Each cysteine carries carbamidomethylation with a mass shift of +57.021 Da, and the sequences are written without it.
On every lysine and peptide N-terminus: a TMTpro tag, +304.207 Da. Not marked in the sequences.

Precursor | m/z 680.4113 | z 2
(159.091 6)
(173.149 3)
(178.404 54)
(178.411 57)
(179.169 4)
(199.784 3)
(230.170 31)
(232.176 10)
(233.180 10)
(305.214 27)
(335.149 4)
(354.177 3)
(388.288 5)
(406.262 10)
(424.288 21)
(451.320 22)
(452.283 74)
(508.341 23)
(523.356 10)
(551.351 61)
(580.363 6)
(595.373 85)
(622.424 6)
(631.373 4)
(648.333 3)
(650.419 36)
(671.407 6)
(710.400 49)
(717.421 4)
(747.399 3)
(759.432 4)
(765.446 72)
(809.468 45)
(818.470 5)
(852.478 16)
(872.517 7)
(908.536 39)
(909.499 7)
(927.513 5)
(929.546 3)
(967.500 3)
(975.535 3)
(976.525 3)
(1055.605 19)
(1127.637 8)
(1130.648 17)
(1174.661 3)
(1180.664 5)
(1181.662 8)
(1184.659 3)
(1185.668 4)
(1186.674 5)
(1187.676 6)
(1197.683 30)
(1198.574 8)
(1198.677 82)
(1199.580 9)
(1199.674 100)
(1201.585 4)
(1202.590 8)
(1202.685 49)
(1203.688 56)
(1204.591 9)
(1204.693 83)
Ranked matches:
- FVVDSGK: 99%
Mods: only the fixed ones | Intensity explained: 44% | From protein: Probable ATP-dependent RNA helicase DHX34 (DHX34, Q14147) | Location: 454-460 | Organism: Homo sapiens | Observed mass: 1358.808 Da | Stretches of unproven order: none
Assignments:
305.21: cleaved tag
424.29: a1
451.32: y1
452.28: b1
508.34: y2
523.36: a2
551.35: b2
595.37: y3
622.42: a3
650.42: b3
671.41: prec-H2O++
710.40: y4
765.45: b4
809.47: y5
852.48: b5
908.54: y6
909.50: b6
Probably co-isolated: TPQQLWYTHEK (3+), giving y2 580.36, b3 631.37, y3 717.42, b4 759.43, y4 818.47, b5 872.52

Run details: Taxonomy: Homo sapiens. Cells lysed in 8 M urea/EPPS, reduced (TCEP), alkylated (iodoacetamide), methanol-chloroform precipitated, trypsin digested, TMT labelled and fractionated; analysed on Orbitrap Fusion Lumos. Digestion was done with trypsin. For these measurements the instrument was Orbitrap Fusion Lumos and fragmentation was done by HCD.